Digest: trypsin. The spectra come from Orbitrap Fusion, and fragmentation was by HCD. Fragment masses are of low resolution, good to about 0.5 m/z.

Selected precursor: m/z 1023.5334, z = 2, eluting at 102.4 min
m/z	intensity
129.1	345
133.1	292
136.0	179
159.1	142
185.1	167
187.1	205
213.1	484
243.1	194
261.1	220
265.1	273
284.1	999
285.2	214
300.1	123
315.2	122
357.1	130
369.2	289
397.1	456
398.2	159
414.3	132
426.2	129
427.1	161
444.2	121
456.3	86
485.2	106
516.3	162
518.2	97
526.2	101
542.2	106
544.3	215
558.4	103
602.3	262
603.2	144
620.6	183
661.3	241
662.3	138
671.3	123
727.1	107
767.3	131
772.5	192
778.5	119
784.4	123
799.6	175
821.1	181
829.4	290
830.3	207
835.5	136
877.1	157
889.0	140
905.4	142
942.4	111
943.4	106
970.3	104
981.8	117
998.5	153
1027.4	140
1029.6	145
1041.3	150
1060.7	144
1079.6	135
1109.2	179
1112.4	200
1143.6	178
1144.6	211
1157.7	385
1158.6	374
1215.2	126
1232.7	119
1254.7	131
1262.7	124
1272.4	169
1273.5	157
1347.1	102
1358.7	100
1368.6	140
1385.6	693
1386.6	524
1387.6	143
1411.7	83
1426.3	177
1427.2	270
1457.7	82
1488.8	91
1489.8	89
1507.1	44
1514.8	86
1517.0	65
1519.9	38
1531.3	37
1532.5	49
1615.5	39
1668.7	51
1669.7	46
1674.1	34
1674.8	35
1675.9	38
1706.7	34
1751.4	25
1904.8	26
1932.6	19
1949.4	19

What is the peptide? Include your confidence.
* LENSLGGIKDMGGLPDALFV, probability 99%

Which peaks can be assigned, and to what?
b2 243.1 | y2 265.1 | b3 357.1 | b4-18 426.2 | b4-17 427.1 | b4 444.2 | y6 661.3 | y6 M+1 662.3 | b7 671.3 | b8-17 767.3 | b8 784.4 | b16^2 799.6 | b10 1027.4 | y12 1262.7 | b13 1272.4 | b13 M+1 1273.5 | y13-17 1358.7 | b14-17 1368.6 | b14 1385.6 | b14 M+1 1386.6 | b17 1668.7 | b17 M+1 1669.7

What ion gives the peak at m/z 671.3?
The identity of the m/z 671.3 peak is b7: the first 7 residues (LENSLGG), charge 1+.

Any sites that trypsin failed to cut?
The peptide has 1, after K9.

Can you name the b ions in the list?
b2, b3, b4, b7, b8, b10, b13, b14, b16 and b17.